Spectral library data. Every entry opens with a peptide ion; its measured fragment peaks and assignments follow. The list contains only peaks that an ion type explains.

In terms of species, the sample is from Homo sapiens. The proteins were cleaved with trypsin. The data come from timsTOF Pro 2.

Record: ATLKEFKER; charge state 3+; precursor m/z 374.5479
(242.1860 3) int. LK; (415.2350 6) y3-NH3; (418.7350 11) y6++; (432.2520 19) y3; (543.3180 8) b5; (562.3060 11) y4-NH3
(579.3210 51) y4; (673.3510 5) b6-NH3; (690.3520 9) y5-H2O; (691.3350 5) y5-NH3; (708.3650 100) y5; (819.4460 3) y6-NH3
(836.4630 81) y6; (949.5550 3) y7; (1050.5880 12) y8
Conf.: 99%